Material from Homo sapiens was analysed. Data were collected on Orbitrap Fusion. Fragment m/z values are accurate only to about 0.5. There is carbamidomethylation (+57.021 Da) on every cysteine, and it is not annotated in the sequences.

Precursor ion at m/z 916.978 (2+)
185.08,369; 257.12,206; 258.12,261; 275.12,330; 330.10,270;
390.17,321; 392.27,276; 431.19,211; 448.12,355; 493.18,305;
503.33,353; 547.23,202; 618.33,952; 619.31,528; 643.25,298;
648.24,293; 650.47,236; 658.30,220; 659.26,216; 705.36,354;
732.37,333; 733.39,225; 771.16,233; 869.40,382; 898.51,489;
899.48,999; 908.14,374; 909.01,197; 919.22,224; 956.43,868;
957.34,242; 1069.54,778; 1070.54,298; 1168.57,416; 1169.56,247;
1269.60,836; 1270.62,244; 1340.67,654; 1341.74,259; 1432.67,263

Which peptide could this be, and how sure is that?
ASGNYATVISHNPETK(+8)K(+8) 99%

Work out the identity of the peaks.
618.33 y5+ | 956.43 y8+ | 1269.60 y11+ | 1069.54 y9+ | 1340.67 y12+ | 1168.57 y10+ | 869.40 y7+ | 908.14 precursor-H2O++ | 732.37 y6+ | 493.18 b5+ | 1070.54 y9+ iso1 | 648.24 b7-NH3+ | 392.27 y3+ | 330.10 b4+ | 1341.74 y12+ iso1 | 1169.56 y10+ iso1 | 1270.62 y11+ iso1 | 957.34 y8+ iso1 | 547.23 b6-NH3+

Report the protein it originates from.
Large ribosomal subunit protein uL2 (RPL8, P62917), residues 129 to 145.

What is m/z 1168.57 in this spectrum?
The signal at m/z 1168.57 corresponds to y10+, namely the last 10 residues (VISHNPETKK), charge 1+.

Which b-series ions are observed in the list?
b4 and b5.

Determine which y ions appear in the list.
y3, y5, y6, y7, y8, y9, y10, y11 and y12.